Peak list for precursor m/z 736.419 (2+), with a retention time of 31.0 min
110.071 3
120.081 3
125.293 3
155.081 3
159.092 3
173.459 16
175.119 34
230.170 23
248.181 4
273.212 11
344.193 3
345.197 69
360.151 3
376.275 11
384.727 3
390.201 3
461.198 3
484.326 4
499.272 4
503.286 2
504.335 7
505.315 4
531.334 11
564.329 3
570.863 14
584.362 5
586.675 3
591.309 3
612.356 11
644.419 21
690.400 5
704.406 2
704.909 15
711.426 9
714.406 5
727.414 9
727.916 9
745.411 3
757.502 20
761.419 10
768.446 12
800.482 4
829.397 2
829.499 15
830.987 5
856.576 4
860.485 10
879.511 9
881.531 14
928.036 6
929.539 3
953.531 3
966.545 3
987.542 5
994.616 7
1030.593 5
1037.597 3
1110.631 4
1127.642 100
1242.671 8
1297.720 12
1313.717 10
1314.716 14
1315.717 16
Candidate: [TMT6plex]-DPGIVGLLTSDR
ID confidence: near certain, 99%
Other contenders: -
Theoretical neutral mass: 1470.8245 Da; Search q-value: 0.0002; Protein match: N-acetylglucosamine-6-phosphate deacetylase (AMDHD2, Q9Y303); Location: 244-255; Organism: Homo sapiens; Residues the ladder does not order: T9-D11
Assigned peaks:
110.071 3 ?
120.081 3 ?
125.293 3 ?
155.081 3 internal PG
159.092 3 ?
173.459 16 ?
175.119 34 y_1
230.170 23 intact tag
248.181 4 ?
273.212 11 ?
344.193 3 ?
345.197 69 b_1
360.151 3 y_3-NH3
376.275 11 ?
384.727 3 ?
390.201 3 ?
461.198 3 y_4-NH3
484.326 4 ?
499.272 4 b_3
503.286 2 ?
504.335 7 ?
505.315 4 ?
531.334 11 ?
564.329 3 y_11 2+
570.863 14 ?
584.362 5 a_4
586.675 3 ?
591.309 3 y_5
612.356 11 b_4
644.419 21 ?
690.400 5 ?
704.406 2 ?
704.909 15 ?
711.426 9 b_5
714.406 5 ?
727.414 9 precursor-H2O 2+
727.916 9 precursor-H2O 2+ 13C
745.411 3 ?
757.502 20 ?
761.419 10 y_7
768.446 12 b_6
800.482 4 ?
829.397 2 ?
829.499 15 ?
830.987 5 ?
856.576 4 ?
860.485 10 y_8
879.511 9 ?
881.531 14 b_7
928.036 6 ?
929.539 3 ?
953.531 3 ?
966.545 3 ?
987.542 5 ?
994.616 7 b_8
1030.593 5 y_10
1037.597 3 ?
1110.631 4 ?
1127.642 100 y_11
1242.671 8 ?
1297.720 12 b_11
1313.717 10 ?
1314.716 14 ?
1315.717 16 ?

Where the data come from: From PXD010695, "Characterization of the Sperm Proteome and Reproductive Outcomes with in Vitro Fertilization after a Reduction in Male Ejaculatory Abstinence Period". Source organism: Homo sapiens. Sample details: material: sperm from semen; clinical group: normal. Digestion was done with trypsin. MS instrument: Orbitrap Fusion | fragmentation: HCD.